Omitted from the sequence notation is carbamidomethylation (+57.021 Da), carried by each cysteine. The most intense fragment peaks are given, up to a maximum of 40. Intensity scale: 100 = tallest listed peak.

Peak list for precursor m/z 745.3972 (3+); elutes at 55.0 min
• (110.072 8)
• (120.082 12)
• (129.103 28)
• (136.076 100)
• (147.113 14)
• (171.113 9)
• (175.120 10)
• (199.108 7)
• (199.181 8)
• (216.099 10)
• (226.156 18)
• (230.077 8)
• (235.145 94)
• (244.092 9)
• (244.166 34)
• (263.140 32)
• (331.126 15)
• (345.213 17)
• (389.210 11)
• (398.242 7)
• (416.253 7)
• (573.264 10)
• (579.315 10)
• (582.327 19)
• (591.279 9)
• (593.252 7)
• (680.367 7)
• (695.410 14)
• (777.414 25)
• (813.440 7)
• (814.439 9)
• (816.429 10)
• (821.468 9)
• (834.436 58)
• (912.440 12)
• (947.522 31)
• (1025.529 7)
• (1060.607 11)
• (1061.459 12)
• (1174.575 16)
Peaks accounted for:
147.113 y1
244.166 y2
345.213 y3
416.253 y4
579.315 y5
680.367 y6
777.414 y7
389.210 y7^2
834.436 y8
947.522 y9
1060.607 y10
821.468 y15^2
263.140 b2
593.252 b5
1174.575 b10
129.103 y1-18
226.156 y2-18
398.242 y4-18
816.429 y8-18
235.145 a2
171.113 int. LG
199.108 int. PT
216.099 int. SQ
244.092 int. QD
331.126 int. SQD
582.327 int. PKDQL
695.410 int. PKDQLL
136.076 Imm-Y
Peptide call: YVSQDPKDQLLLGPTYATPK - very strong
Calculated mass: 2233.1630 Da; Share of listed intensity explained: 85%; Backbone bonds with an ion: 12 of 19; Source protein: Trifunctional enzyme subunit beta, mitochondrial (HADHB, P55084); Protein positions: 342-361; Taxon: Homo sapiens; Observed mass: 2233.170 Da; Residues whose order the peaks leave open: Y1-V2, S3-D5, P6-L10

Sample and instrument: Sampled organism(s): Homo sapiens. Sample details: material: liver tissue; method: LC-MS/MS, Q Exactive HF. Method used for fragmentation: HCD.